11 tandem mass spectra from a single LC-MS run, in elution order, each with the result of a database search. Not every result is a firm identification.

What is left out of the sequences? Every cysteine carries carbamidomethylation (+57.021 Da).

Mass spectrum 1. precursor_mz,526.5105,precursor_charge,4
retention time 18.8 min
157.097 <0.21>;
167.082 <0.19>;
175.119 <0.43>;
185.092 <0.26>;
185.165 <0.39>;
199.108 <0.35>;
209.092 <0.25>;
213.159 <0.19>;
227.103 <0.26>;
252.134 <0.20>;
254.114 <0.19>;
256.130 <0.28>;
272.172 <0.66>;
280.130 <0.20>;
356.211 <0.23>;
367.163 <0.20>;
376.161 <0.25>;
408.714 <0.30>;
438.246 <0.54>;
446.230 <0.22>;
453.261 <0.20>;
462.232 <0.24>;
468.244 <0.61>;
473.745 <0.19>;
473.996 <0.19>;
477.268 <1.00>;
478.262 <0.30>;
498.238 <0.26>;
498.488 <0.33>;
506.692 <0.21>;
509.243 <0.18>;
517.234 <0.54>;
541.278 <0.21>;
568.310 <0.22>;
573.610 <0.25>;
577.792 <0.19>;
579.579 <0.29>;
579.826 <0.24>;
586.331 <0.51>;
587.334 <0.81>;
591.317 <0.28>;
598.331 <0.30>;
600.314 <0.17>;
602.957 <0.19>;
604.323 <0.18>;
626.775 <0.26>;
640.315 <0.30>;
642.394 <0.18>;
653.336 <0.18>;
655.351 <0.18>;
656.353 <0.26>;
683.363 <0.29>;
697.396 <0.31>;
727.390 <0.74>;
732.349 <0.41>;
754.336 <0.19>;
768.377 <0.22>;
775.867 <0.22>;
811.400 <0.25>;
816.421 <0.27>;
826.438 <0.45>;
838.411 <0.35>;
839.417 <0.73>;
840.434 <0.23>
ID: LPSSPASPSPKGT(ph)PEKASER (confidence 0.45); else LPSSPASPS(ph)PKGTPEKASER (confidence 0.40)
Too few site-determining ions to place the modification firmly.
Fragment ions for the first candidate:
ion	m/z
y1	175.119
y13(2+)	732.349
y19(4+) 13C	498.488
y7(2+)	408.714
y13-H3PO4(2+)	683.363
y11-H3PO4(2+)	591.317
y7	816.421
y19(4+)	498.238
y16(3+)	573.610
y4	462.232
y14(2+)	775.867

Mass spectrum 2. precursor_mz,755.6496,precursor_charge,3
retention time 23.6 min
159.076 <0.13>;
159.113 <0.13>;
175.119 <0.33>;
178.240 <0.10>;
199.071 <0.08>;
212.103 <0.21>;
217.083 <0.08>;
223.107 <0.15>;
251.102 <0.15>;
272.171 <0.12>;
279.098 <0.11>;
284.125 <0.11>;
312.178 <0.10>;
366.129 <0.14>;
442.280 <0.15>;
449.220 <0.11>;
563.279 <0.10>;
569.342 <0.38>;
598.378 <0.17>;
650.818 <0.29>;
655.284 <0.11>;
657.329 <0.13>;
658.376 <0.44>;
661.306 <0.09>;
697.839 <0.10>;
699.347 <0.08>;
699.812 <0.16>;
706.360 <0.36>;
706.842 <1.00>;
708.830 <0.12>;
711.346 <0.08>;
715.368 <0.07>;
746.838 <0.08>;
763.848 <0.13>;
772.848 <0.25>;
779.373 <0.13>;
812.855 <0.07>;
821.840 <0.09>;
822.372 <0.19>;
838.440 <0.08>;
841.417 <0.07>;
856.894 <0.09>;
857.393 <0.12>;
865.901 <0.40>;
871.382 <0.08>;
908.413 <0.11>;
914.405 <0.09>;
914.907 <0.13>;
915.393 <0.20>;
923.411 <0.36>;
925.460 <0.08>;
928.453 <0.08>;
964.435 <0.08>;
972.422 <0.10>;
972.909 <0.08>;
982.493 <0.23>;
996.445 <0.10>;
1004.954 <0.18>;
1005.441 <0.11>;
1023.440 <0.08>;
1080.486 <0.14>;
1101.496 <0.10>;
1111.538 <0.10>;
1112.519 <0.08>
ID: ASYDSVEDSSESENS(ph)PVARR (confidence 0.60); else ASYDSVEDSSES(ph)ENSPVARR (confidence 0.10); else ASYDSVEDSS(ph)ESENSPVARR (confidence 0.10); else ASYDSVEDS(ph)SESENSPVARR (confidence 0.05)
Too few site-determining ions to place the modification firmly.
Fragment ions for the first candidate:
ion	m/z
y16-H3PO4(2+)	865.901
y17-H3PO4(2+)	923.411
y1	175.119
y12-H3PO4(2+)	650.818
y14-H3PO4(2+)	772.848
y18-H3PO4(2+)	1004.954
y5	598.378
y12(2+)	699.812
int. SYD	366.129
b2	159.076
y14(2+)	821.840
y15(2+)	871.382

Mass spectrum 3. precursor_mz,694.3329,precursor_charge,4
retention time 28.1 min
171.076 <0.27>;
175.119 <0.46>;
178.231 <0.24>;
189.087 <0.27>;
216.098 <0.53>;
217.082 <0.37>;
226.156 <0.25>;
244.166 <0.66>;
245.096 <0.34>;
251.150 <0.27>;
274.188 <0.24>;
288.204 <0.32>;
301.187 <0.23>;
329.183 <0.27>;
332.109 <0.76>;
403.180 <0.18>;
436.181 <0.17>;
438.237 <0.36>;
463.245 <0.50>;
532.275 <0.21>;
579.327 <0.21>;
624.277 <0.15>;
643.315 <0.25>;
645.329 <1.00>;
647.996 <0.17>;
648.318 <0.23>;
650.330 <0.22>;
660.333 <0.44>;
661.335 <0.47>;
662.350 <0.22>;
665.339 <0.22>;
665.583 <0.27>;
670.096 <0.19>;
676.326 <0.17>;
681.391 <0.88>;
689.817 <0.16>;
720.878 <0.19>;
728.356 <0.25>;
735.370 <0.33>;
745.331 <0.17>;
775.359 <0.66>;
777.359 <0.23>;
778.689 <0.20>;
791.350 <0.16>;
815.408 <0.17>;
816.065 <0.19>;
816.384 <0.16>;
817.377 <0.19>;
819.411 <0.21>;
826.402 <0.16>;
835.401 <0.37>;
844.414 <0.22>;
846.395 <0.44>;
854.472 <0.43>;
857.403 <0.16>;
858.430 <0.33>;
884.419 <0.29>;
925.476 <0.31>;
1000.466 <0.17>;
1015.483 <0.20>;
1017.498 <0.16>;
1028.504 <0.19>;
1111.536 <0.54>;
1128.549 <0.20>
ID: SGAILHSS(ph)PESTSHQLHPM(ox)PPDKPK (confidence 0.70); else SGAILHS(ph)SPESTSHQLHPM(ox)PPDKPK (confidence 0.15)
Too few site-determining ions to place the modification firmly.
Fragment ions for the first candidate:
ion	m/z
y6	681.391
y2	244.166
b3	216.098
y8(2+)	463.245
int. PPDK	438.237
b8-H3PO4	735.370
y15(2+)	858.430
y8	925.476
b4	329.183
y2-H2O	226.156
a4	301.187
b6	579.327
y12(2+)	720.878
y17(3+)	647.996
b15-H2O(2+)	791.350
prec-H2O(4+)	689.817
b12(2+)	624.277

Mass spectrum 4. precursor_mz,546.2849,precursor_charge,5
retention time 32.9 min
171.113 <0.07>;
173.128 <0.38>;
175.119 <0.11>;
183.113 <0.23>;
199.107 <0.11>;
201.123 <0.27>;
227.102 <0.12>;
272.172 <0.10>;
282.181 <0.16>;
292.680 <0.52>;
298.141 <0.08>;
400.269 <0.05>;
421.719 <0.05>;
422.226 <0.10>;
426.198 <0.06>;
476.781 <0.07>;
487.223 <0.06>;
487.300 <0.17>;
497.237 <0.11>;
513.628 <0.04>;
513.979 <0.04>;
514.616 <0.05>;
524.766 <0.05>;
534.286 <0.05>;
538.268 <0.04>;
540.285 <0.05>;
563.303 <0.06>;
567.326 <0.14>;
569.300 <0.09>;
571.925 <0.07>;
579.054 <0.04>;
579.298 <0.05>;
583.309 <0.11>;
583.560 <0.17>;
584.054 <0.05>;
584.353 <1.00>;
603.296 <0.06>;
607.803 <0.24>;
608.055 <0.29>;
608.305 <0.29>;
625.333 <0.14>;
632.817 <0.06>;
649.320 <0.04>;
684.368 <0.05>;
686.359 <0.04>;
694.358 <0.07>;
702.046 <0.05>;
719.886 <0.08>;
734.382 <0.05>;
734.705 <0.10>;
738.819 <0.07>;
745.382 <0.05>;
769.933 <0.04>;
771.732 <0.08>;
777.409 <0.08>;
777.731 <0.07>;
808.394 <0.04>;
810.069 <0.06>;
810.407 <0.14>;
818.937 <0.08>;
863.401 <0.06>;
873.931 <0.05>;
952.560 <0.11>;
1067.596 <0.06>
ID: VTVPEAQAKS(ph)PTAGDKDGPTLPSKPR (confidence 0.85); else none of these (confidence 0.15)
Fragment ions:
ion	m/z
y5	584.353
y5(2+)	292.680
a2	173.128
b2	201.123
b2-H2O	183.113
y4	487.300
b3-H2O	282.181
int. PEAQAK	625.333
y23(3+) 13C	810.407
y5-NH3	567.326
int. PE	227.102
y9	952.560
int. PEAQA	497.237
y1	175.119
int. PT	199.107
y21(3+)	734.705
y2	272.172
y14(2+)	719.886
y16(2+)	818.937
int. PEA	298.141
int. PT-CO	171.113
y9(2+)	476.781
int. PEAQ	426.198
y10	1067.596
y23(3+)	810.069
y3	400.269
y13(2+)	684.368

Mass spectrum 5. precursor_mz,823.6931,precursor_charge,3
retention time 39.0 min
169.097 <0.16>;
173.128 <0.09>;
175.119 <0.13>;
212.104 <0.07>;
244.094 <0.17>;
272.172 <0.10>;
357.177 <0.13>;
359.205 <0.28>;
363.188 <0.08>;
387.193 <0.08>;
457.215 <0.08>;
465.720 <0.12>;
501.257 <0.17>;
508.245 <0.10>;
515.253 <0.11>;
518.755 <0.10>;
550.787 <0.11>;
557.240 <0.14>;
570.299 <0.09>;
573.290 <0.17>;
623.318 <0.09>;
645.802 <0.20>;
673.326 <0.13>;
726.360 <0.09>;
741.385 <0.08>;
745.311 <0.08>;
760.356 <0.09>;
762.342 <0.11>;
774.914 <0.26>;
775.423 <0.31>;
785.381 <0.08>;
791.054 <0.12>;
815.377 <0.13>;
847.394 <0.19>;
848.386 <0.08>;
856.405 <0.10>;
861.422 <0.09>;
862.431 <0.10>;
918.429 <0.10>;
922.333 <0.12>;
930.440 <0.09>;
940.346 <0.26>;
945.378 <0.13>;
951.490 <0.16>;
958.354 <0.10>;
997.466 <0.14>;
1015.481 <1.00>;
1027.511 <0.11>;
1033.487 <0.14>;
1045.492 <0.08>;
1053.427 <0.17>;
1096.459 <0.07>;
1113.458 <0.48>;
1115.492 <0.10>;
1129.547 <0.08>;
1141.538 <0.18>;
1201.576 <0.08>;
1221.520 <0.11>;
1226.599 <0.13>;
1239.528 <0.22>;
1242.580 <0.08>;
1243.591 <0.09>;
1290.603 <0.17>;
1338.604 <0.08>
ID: ETRTSS(ph)ESIVSVPASSTSGS(ph)PSR (confidence 0.20); else ETRTS(ph)SESIVSVPASSTSGS(ph)PSR (confidence 0.15); else ETRT(ph)SSESIVSVPASSTSGS(ph)PSR (confidence 0.10); else ET(ph)RTSSESIVSVPASSTSGS(ph)PSR (confidence 0.05); else none of these (confidence 0.50)
Too few site-determining ions to place the modification firmly.
Fragment ions for the first candidate:
ion	m/z
y11-H3PO4	1015.481
y11	1113.458
y3	359.205
b8-H2O	940.346
b11-H2O	1239.528
y9-H3PO4	847.394
b9-H2O	1053.427
int. PA	169.097
y11(2+)	557.240
y7-H3PO4	673.326
y1	175.119
y9	945.378
b8	958.354
y11-H3PO4(2+)	508.245
y10-H3PO4	918.429
y8-H3PO4	760.356
y13-H3PO4	1201.576
b3	387.193
b12-H2O	1338.604

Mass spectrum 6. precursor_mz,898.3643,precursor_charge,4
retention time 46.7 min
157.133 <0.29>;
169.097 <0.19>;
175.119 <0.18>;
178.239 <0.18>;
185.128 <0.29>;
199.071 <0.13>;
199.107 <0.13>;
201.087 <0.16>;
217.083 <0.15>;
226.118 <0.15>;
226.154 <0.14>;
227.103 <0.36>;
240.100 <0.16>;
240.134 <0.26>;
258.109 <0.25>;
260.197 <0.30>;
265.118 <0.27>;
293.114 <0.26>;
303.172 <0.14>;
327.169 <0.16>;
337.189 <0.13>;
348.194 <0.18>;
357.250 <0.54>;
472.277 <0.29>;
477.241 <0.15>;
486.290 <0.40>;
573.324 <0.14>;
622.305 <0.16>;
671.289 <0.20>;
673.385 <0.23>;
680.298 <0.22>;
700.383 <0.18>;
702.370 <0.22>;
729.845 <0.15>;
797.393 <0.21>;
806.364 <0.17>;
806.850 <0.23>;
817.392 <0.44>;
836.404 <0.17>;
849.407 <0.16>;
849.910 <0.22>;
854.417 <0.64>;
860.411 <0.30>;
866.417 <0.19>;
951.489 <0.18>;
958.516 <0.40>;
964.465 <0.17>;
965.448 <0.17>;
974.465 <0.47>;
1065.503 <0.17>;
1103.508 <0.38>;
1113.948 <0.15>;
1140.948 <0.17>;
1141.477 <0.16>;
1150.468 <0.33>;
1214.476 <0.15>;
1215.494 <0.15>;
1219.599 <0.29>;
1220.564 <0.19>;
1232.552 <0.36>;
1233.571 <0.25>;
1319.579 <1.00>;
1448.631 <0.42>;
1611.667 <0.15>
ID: SSTSFDDDAGRRHS(ph)WHDEDDETFDESPELK (confidence 0.55); else S(ph)STSFDDDAGRRHSWHDEDDETFDESPELK (confidence 0.15); else SS(ph)TSFDDDAGRRHSWHDEDDETFDESPELK (confidence 0.10); else none of these (confidence 0.20)
Too few site-determining ions to place the modification firmly.
Fragment ions for the first candidate:
ion	m/z
y22-H3PO4(2+)	1319.579
y7	817.392
y4	486.290
y2	260.197
b3-H2O	258.109
y6	702.370
y8	964.465
y9	1065.503
b21-H3PO4(2+)	1214.476
y5	573.324

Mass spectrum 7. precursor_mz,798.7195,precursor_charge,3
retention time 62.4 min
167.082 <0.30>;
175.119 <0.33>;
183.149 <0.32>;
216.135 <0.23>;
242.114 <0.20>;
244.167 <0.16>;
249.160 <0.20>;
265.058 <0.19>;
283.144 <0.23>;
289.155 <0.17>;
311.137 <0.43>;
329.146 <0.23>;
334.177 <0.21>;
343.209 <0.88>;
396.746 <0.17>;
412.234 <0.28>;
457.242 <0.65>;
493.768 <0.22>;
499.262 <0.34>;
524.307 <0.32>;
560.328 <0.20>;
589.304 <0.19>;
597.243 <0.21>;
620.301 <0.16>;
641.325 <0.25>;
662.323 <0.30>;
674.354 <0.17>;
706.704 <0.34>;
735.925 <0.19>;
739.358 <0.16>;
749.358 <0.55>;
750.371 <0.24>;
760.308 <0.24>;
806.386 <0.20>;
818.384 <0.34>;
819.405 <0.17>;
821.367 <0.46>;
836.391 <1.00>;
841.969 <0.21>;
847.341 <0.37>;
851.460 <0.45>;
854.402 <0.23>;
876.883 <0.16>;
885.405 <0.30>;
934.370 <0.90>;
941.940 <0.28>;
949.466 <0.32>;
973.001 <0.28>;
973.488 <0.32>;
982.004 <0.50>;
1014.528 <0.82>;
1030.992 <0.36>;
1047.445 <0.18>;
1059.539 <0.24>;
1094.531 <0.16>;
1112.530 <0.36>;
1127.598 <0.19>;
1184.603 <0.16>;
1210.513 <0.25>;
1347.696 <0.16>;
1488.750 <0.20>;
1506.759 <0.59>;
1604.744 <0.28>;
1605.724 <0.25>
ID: GLYPGSSKPSPIYISSYSS(ph)PAR (confidence 0.95)
Fragment ions:
ion	m/z
y8-H3PO4	836.391
y8	934.370
y3	343.209
int. PGSSK	457.242
y14-H3PO4	1506.759
y7-H3PO4	749.358
y19-H3PO4(2+)	982.004
y7	847.341
y19(2+)	1030.992
y20(2+)	1112.530
y5-H3PO4	499.262
y1	175.119
y9-H3PO4	949.466
b7	662.323
y4-H3PO4	412.234
y14	1604.744
y10	1210.513
y6	760.308
int. PGSS	329.146
int. SK	216.135
b3	334.177
y5	597.243
int. PGS	242.114
int. S(ph)P	265.058
y9	1047.445
b13(2+)	674.354
b13	1347.696

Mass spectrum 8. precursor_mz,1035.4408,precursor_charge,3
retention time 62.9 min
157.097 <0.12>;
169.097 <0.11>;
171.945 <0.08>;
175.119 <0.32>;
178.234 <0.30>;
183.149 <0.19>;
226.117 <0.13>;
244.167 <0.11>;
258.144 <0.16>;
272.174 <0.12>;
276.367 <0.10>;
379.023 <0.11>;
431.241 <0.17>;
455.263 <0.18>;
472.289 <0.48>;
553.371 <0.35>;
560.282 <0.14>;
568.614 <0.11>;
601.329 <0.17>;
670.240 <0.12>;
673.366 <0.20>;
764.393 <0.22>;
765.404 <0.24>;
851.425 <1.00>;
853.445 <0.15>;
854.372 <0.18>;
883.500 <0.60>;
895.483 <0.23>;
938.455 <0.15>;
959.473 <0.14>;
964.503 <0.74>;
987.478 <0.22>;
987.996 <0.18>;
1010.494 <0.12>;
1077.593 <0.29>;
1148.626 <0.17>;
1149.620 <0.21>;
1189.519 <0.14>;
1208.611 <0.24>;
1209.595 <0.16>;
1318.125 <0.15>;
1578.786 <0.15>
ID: GVTS(ph)NTSDSES(ph)SSKGQEDAILSYEPVTR (confidence 0.10); else GVTS(ph)NTSDS(ph)ESSSKGQEDAILSYEPVTR (confidence 0.10); else GVTSNTS(ph)DS(ph)ESSSKGQEDAILSYEPVTR (confidence 0.10); else GVTSNTS(ph)DSES(ph)SSKGQEDAILSYEPVTR (confidence 0.10); else none of these (confidence 0.60)
Too few site-determining ions to place the modification firmly.
Fragment ions for the first candidate:
ion	m/z
y7	851.425
y8	964.503
y4	472.289
y1	175.119
y9	1077.593
y6	764.393
y10 13C	1149.620
y4-NH3	455.263
y5	601.329
y10	1148.626
b3	258.144
y15(2+)	853.445
y21(2+)	1189.519
b2	157.097

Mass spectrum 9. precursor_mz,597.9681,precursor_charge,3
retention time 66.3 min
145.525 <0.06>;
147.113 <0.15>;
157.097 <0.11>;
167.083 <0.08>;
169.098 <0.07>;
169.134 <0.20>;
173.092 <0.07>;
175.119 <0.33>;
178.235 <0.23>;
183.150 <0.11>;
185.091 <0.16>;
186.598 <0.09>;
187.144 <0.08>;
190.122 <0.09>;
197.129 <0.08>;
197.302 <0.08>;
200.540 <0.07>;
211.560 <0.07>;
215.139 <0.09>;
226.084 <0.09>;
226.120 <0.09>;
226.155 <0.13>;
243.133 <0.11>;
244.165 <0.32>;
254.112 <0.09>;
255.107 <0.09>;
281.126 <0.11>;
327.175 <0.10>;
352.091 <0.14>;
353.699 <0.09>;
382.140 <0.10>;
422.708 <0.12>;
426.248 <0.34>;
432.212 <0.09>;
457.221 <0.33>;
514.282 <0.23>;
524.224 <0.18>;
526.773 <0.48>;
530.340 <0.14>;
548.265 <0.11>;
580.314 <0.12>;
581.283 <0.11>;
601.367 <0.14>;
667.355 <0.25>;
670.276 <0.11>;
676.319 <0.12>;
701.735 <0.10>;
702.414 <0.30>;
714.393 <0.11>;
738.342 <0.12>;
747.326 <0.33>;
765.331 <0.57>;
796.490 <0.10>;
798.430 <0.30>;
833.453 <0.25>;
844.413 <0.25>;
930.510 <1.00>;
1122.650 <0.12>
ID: RS(ph)TVPSGPPMTAILER (confidence 0.70); else RST(ph)VPSGPPMTAILER (confidence 0.30)
Too few site-determining ions to place the modification firmly.
Fragment ions for the first candidate:
ion	m/z
y8	930.510
b7	765.331
b4-H3PO4	426.248
b7-H2O	747.326
y1	175.119
y6	702.414
y7	833.453
b7-H3PO4	667.355
y9(2+)	514.282
int. VP-CO	169.134
b4	524.224
int. PS	185.091
y5	601.367
int. LE	243.133
int. PS-CO	157.097
b3-H3PO4	327.175
int. LE-CO	215.139
int. VP	197.129
int. PS-H2O	167.083
int. TA	173.092

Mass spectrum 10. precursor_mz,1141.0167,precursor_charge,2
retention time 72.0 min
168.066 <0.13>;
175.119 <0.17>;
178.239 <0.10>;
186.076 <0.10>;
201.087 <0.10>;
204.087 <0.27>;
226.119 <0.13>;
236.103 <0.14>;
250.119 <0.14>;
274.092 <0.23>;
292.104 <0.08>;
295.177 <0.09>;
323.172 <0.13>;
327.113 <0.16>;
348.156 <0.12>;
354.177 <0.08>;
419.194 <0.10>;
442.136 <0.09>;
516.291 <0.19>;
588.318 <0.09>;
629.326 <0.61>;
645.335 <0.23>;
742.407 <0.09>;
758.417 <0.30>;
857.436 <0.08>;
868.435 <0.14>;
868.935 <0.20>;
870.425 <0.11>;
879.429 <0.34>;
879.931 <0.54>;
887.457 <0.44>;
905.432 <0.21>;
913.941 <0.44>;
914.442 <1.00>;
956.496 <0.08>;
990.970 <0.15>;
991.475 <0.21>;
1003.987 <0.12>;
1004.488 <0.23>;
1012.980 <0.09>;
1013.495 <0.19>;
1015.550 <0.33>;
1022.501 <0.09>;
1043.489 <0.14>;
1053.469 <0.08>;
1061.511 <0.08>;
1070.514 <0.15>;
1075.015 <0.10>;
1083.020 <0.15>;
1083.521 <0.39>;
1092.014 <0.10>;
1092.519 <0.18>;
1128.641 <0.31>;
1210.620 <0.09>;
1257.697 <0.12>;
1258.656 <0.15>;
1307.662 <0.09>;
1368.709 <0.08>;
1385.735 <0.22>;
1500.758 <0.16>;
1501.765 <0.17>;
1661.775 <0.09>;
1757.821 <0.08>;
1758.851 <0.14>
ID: SAPTS(ph)PCDQELKELENNIR (confidence 0.90)
Fragment ions:
ion	m/z
y14(2+) 13C	879.931
y7	887.457
y15-H3PO4(2+)	913.941
y14(2+)	879.429
y8	1015.550
y9	1128.641
y6	758.417
y5	645.335
y11	1385.735
y4	516.291
prec-H3PO4(2+) 13C	1092.519
y1	175.119
y12 13C	1501.765
y12	1500.758
y10	1257.697
y7-NH3	870.425
prec-H3PO4(2+)	1092.014
y17-H3PO4(2+)	1012.980
y11-NH3	1368.709
y17-NH3(2+)	1053.469
y14	1757.821

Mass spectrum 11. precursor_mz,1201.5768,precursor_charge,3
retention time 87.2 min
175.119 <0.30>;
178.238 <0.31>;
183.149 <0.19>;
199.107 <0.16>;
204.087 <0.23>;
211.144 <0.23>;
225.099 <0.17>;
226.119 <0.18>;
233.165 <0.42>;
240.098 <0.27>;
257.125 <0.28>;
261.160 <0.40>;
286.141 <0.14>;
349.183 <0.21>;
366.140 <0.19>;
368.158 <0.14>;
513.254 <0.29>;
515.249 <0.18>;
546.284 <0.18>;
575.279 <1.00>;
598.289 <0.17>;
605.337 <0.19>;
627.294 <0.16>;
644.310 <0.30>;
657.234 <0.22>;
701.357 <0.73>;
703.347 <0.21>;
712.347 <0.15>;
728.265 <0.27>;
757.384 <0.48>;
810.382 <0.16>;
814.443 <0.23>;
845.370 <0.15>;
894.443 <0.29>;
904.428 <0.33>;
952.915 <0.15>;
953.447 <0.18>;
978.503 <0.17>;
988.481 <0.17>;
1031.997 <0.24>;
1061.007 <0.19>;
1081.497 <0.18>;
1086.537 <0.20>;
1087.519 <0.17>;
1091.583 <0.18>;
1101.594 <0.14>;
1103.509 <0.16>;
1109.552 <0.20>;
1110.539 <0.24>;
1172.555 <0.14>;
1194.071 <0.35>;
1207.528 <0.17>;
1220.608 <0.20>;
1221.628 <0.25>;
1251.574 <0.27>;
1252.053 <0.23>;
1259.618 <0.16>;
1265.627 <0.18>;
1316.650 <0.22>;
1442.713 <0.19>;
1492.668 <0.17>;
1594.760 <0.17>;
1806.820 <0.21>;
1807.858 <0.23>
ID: LFLGDQTVNLPTSGPGTPDSIEGVSQHLS(ph)PESSR (confidence 0.90)
Fragment ions:
ion	m/z
y5	575.279
b7-H2O	757.384
a2	233.165
b2	261.160
y6-H3PO4	644.310
y1	175.119
y8-H3PO4	894.443
y24(2+)	1251.574
y3	349.183
y10-H3PO4	1109.552
b5	546.284
y12-H3PO4	1265.627
y15-H3PO4	1594.760
y10	1207.528
y13	1492.668
y22-H3PO4(2+)	1103.509
y17(2+)	952.915
int. LGD	286.141
b10	1101.594

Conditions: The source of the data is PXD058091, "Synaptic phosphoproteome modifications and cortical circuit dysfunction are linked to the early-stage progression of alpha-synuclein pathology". This sample is of Mus musculus origin. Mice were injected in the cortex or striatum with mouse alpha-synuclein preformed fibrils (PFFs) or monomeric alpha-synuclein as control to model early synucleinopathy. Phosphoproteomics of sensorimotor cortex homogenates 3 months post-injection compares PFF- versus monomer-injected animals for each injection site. Cleavage enzyme: trypsin. Fragment spectra were generated by HCD and measured on Orbitrap Fusion Lumos.